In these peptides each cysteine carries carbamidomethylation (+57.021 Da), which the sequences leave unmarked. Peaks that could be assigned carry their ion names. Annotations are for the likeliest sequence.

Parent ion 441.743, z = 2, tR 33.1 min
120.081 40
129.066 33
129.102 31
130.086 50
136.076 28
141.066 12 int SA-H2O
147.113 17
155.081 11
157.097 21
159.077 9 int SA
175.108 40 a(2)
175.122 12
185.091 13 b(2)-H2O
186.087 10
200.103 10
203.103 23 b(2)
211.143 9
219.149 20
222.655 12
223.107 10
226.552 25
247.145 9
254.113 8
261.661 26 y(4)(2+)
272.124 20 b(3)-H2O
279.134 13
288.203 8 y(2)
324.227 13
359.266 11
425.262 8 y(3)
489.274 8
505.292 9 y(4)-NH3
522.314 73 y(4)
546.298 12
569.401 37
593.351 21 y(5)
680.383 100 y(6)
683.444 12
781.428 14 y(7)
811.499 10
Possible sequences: {"TTSAPHLR": 0.99}
PTMs: none | Theoretical neutral mass: 881.4719 Da | Intensity explained: 44% | Bonds covered: 6 of 7 | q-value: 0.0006 | Species: Fervidobacterium pennivorans | Peptide ends: one end was not made by the enzyme

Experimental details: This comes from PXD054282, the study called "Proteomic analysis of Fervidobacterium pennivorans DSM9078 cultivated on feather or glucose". Origin (species): Fervidobacterium pennivorans DSM 9078. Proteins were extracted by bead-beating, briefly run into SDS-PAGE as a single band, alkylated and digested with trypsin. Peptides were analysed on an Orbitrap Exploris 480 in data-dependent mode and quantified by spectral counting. The sample: strain: DSM 9078; genome: CP003260. Proteolysis: trypsin. Run on Orbitrap Exploris 480.